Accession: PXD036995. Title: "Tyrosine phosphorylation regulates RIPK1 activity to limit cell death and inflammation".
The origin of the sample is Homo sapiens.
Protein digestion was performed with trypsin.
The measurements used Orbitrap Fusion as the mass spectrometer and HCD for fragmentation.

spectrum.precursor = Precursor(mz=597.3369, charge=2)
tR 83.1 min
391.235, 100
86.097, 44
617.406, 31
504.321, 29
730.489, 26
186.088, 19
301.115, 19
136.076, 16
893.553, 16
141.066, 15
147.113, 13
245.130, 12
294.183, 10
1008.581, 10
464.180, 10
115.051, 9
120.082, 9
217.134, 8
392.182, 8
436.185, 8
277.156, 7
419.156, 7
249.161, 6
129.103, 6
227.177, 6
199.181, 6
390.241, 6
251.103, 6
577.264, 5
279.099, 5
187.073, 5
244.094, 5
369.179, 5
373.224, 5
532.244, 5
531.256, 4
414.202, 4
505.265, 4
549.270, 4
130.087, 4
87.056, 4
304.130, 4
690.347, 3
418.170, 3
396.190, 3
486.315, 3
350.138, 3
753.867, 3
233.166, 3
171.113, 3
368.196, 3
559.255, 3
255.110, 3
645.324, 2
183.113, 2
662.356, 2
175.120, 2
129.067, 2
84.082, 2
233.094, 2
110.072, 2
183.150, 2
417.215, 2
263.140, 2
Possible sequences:
* GGADYILLPFK	high
Mods: none | Calculated monoisotopic mass: 1192.6492 Da | Error: +8.4 ppm | Explained intensity: 84% | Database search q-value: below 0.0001 | Protein match: Isoform 9 of Caspase-8 (CASP8, Q14790-9) | Protein's organism: Homo sapiens | Observed mass: 1192.659 Da | Order taken from the database: none
Interpreted peaks: immonium K-NH3 84.082, immonium L/I 86.097, a2+ 87.056, b2+ 115.051, immonium F 120.082, int. GA 129.067, y1-H2O+ 129.103, y1-NH3+ 130.087, immonium Y 136.076, y1+ 147.113, b3+ 186.088, int. AD 187.073, int. IL-CO 199.181, int. PF-CO 217.134, int. IL 227.177, int. GAD 244.094, int. PF 245.130, int. DY-CO 251.103, y2-NH3+ 277.156, int. DY 279.099, y2+ 294.183, b4+ 301.115, int. ADY 350.138, y3-H2O+ 373.224, int. YIL 390.241, y3+ 391.235, int. DYI 392.182, a5+ 436.185, b5+ 464.180, y4+ 504.321, int. DYIL 505.265, a6+ 549.270, b6-H2O+ 559.255, b6+ 577.264, y5+ 617.406, a7+ 662.356, b7+ 690.347, y6+ 730.489, y7+ 893.553, y8+ 1008.581